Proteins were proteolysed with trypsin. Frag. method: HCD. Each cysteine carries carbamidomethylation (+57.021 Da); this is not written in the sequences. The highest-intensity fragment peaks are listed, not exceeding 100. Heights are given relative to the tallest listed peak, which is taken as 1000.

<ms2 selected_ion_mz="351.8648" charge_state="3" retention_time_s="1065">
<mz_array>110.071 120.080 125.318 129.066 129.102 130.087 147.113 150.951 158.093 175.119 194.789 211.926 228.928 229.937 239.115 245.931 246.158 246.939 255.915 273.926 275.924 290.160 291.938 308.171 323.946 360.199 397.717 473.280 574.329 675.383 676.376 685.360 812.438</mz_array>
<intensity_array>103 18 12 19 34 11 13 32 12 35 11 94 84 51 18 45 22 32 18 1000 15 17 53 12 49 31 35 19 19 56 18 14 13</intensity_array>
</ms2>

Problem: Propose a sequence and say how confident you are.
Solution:
* AGIHTTLNAR	near certain, 99%

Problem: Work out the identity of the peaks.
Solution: 175.119 y1 +R | 246.158 y2 +A | 360.199 y3 +N | 473.280 y4 +L | 574.329 y5 +T | 675.383 y6 +T | 812.438 y7 +H | 129.066 b2 +AG | 158.093 y1-NH3 | 397.717 y7-H2O++ | 676.376 b7-H2O | 110.071 imm. H

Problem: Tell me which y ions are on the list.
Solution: y1, y2, y3, y4, y5, y6 and y7.

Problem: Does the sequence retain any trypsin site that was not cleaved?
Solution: No site was missed.

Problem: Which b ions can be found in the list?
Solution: b2.

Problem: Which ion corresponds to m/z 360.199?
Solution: It is y3 at m/z 360.199: the last 3 residues (NAR), charge 1+.